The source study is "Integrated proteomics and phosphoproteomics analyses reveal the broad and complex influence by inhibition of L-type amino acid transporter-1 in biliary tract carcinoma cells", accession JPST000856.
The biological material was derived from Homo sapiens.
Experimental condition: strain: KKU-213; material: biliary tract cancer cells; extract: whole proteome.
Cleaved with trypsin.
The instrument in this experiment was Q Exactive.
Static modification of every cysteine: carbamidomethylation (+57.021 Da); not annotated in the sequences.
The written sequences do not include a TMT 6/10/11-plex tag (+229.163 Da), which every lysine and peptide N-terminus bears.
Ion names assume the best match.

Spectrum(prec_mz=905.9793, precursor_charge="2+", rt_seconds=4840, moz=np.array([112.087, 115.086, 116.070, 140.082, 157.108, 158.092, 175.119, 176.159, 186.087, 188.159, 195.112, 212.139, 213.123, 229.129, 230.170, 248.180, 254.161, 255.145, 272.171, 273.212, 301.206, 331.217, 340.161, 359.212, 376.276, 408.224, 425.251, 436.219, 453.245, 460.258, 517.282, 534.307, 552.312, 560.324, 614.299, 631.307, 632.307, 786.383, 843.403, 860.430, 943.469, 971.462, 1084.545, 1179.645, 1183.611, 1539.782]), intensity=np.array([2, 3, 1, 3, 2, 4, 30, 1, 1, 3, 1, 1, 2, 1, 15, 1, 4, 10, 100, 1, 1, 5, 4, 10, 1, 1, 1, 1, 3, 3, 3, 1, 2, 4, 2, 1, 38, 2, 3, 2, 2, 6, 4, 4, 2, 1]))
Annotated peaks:
175.119  y(1)
272.171  y(2)
1179.645  y(12)
359.212  b(1)
460.258  b(2)
517.282  b(3)
632.307  b(4)
786.383  b(6)
843.403  b(7)
971.462  b(8)
1084.545  b(9)
1183.611  b(10)
1539.782  b(14)
157.108  y(1)-H2O
158.092  y(1)-NH3
254.161  y(2)-H2O
255.145  y(2)-NH3
614.299  b(4)-H2O
331.217  a(1)
943.469  a(8)
186.087  int. GQ
340.161  int. PGGQ
453.245  int. PGGQL
552.312  int. PGGQLV
112.087  imm R-NH3
230.170  intact tag
Call: ETGDPGGQLVLAGDPR 99%
Molecular formula: C74[13C]4H128N21[15N]O27
Mass error: +0.9 ppm
Explained intensity: 89%
Backbone bonds with an ion: 11 of 15
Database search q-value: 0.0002
Protein match: Helicase MOV-10 (MOV10, Q9HCE1)
Position in protein: 667-682